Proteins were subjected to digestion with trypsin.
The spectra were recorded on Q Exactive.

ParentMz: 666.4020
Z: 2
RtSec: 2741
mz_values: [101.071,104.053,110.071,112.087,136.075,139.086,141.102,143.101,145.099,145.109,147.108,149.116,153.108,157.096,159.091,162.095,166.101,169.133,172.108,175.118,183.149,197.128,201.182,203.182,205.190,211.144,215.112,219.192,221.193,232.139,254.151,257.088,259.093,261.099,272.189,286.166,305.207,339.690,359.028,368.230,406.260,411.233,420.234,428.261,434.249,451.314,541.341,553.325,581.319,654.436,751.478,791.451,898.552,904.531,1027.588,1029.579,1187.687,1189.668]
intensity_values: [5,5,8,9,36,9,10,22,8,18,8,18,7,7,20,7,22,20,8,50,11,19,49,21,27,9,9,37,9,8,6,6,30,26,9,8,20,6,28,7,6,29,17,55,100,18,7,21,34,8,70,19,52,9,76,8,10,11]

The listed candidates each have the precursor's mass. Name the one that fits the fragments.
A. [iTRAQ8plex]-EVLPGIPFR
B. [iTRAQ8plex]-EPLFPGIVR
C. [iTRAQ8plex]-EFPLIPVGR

C - [iTRAQ8plex]-EFPLIPVGR. How many b and y ions does each candidate match? 3 for A, 5 for B and 11 for C.

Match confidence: high
Assigned peaks:
imm R-NH3	112.087
y1	175.118
y2-NH3	215.112
y2	232.139
a1	406.260
y4-NH3	411.233
y4	428.261
b1	434.249
y5	541.341
a2	553.325
b2	581.319
y6	654.436
y7	751.478
b4	791.451
y8	898.552
b5	904.531